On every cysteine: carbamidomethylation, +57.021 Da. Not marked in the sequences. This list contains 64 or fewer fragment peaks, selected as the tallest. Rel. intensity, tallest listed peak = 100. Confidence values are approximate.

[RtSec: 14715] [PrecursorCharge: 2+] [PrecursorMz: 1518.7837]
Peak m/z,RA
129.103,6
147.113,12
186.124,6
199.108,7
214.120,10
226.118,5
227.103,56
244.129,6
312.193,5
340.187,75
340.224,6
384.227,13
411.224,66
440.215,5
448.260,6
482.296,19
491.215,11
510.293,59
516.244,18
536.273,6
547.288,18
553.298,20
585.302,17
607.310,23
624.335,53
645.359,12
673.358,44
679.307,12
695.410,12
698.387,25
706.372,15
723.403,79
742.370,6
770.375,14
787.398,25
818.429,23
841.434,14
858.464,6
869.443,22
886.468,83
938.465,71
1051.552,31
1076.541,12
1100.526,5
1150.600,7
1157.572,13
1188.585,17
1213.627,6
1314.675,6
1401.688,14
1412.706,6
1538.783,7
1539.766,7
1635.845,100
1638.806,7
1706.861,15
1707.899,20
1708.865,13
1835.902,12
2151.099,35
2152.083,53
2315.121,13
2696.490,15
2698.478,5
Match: NVPEIAVYPAFEAPPQYVLPTYEMAVK (prob. 99%)
Backbone bonds with an ion: 15 of 26
Protein match: Lysosomal-associated transmembrane protein 4A (LAPTM4A, Q15012)
Protein's organism: Homo sapiens
Measured neutral mass: 3035.553 Da
Interpreted peaks:
mz,ion
1635.85,y14
886.47,b8
723.40,b7
340.19,int(PEI)
938.47,y8
411.22,int(PEIA)
510.29,int(PEIAV)
227.10,int(PE)
624.34,b6
673.36,int(PEIAVY)
2151.10,y19
1051.55,y9
698.39,int(PPQYVL)
607.31,b6-NH3
818.43,y14++
869.44,b8-NH3
553.30,b5
516.24,int(PAFEA)
585.30,int(PPQYV)
1706.86,y15
706.37,b7-NH3
1401.69,b13
1157.57,y20++
147.11,y1
1835.90,y16
695.41,a7
491.22,int(PTYE)
214.12,b2
1538.78,y13
1150.60,y10
199.11,int(PT)
448.26,y4
186.12,a2
129.10,y1-H2O
536.27,b5-NH3
440.22,b4
312.19,int(LPT)
226.12,int(PQ)

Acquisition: The sample comes from Homo sapiens. Recorded for this sample: material: cell line; strain: A2780. Protein digestion was performed with trypsin. Fragmentation method: HCD.